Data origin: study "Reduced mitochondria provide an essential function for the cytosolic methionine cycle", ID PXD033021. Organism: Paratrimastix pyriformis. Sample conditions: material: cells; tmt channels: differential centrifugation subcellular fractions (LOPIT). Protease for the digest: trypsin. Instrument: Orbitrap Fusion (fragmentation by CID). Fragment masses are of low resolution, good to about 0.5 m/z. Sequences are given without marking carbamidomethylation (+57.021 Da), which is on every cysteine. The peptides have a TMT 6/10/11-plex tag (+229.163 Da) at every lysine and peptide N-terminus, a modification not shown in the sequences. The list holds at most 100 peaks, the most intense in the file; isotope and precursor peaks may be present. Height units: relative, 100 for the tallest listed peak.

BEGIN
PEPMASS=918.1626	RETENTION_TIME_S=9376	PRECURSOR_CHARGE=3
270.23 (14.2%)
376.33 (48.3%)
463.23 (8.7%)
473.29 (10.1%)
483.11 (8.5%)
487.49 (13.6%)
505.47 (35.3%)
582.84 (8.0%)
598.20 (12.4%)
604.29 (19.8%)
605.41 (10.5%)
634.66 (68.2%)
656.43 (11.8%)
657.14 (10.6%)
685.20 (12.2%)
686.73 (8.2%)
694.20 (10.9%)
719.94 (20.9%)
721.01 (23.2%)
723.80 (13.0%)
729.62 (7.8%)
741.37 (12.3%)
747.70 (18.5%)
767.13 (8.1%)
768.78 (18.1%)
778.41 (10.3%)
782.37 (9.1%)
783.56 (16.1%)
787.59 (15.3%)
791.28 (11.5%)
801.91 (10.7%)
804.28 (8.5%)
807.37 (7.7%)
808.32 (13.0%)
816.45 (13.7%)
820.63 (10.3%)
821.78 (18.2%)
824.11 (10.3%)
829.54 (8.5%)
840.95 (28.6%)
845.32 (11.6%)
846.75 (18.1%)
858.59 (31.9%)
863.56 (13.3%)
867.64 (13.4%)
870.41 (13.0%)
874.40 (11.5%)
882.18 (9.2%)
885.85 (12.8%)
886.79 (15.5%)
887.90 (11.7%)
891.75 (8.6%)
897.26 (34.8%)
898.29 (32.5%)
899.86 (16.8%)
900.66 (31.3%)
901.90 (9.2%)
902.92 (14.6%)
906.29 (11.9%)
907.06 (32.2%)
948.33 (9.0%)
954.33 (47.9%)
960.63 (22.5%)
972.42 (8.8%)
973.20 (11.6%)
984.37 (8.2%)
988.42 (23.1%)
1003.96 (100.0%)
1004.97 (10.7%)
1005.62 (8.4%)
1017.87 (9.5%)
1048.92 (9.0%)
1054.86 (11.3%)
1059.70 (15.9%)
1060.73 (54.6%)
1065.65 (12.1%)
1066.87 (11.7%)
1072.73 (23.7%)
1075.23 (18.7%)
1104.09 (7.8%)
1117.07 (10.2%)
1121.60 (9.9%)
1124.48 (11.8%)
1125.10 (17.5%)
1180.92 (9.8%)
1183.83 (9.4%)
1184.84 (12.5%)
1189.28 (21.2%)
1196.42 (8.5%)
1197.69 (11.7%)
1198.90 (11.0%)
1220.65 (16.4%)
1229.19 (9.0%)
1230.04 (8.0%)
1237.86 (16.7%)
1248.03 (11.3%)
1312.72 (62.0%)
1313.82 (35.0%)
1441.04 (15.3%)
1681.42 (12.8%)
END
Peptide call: AGEGDQAPDLEPGDVIIVLEEK (prob. 99%)
PTMs: only the fixed ones | Formula: C115[13C]8H200N26[15N]2O42 | Bond coverage: 13 of 21 | From protein: DnaJ subfamily A member 2 (PAPYR_431, A0ABQ8UVP4) | Position in protein: 243-264 | Specificity: one end was not made by the enzyme | Order taken from the database: A1-E3, G4-Q6, D9-L10, P12-V15
Peak identities:
mz,ion
376.33,y1
505.47,y2
634.66,y3
747.70,y4
846.75,y5
1072.73,y7
1441.04,y11
721.01,y11(2+)
899.86,y14(2+)
948.33,y15(2+)
487.49,b3
787.59,b6
858.59,b7
1183.83,b10
1312.72,b11
657.14,b11(2+)
840.95,b15(2+)
897.26,b16(2+)
954.33,b17(2+)
1003.96,b18(2+)
729.62,y4-18
1054.86,y7-18
1189.28,b21(2+) or y20-18(2+)
1313.82,b11 13C